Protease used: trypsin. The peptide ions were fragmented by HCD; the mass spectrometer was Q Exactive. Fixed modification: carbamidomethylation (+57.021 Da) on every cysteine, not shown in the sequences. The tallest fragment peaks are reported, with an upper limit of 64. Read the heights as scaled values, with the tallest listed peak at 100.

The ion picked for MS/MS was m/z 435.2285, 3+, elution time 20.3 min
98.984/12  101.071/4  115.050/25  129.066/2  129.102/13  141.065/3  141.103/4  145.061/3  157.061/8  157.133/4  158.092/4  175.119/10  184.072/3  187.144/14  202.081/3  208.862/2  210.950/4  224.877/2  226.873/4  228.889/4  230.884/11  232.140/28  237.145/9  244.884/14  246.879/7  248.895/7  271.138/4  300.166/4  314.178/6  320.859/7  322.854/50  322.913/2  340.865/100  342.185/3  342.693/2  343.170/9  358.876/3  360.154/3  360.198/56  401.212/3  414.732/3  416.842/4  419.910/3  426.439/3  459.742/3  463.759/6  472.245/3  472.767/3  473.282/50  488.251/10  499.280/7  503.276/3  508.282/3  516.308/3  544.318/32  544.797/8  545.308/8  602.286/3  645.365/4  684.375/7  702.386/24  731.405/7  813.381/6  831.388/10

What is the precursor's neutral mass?
By the relation M = (m/z − 1.00728) × 3, M is 1302.664 Da.

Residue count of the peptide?
13 residues long.

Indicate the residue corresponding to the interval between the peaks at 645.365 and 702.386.
The step is 57.021; glycine (G) has residue mass 57.021 and matches it.

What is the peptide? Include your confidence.
GGSSAK[+114.0429]GTALQGR, probability 99%

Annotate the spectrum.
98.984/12[?]  101.071/4[immonium Q]  115.050/25[b(2)]  129.066/2[?]  129.102/13[?]  141.065/3[?]  141.103/4[?]  145.061/3[internal GS]  157.061/8[?]  157.133/4[?]  158.092/4[y(1)-NH3]  175.119/10[y(1)]  184.072/3[b(3)-H2O]  187.144/14[?]  202.081/3[b(3)]  208.862/2[?]  210.950/4[?]  224.877/2[?]  226.873/4[?]  228.889/4[?]  230.884/11[?]  232.140/28[y(2)]  237.145/9[y(4)(2+)]  244.884/14[?]  246.879/7[?]  248.895/7[?]  271.138/4[?]  300.166/4[internal K[+114.0429]G]  314.178/6[y(6)-H2O(2+)]  320.859/7[?]  322.854/50[?]  322.913/2[?]  340.865/100[?]  342.185/3[y(3)-H2O]  342.693/2[y(7)-H2O(2+)]  343.170/9[y(3)-NH3]  358.876/3[?]  360.154/3[b(5)]  360.198/56[y(3)]  401.212/3[internal SAK[+114.0429]]  414.732/3[?]  416.842/4[?]  419.910/3[?]  426.439/3[?]  459.742/3[?]  463.759/6[y(8)-H2O(2+)]  472.245/3[?]  472.767/3[y(8)(2+)]  473.282/50[y(4)]  488.251/10[?]  499.280/7[y(9)-H2O(2+)]  503.276/3[?]  508.282/3[y(9)(2+)]  516.308/3[?]  544.318/32[y(5)]  544.797/8[?]  545.308/8[?]  602.286/3[b(6)]  645.365/4[y(6)]  684.375/7[y(7)-H2O]  702.386/24[y(7)]  731.405/7[?]  813.381/6[b(9)-H2O]  831.388/10[b(9)]

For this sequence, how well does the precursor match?
The deviation from the calculated m/z of 435.2286 is -0.3 ppm.

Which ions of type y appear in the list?
y1, y2, y3, y4, y5, y6, y7, y8 and y9.

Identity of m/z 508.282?
m/z 508.282 is identified as y(9)(2+), representing the last 9 residues (AKGTALQGR), charge 2+.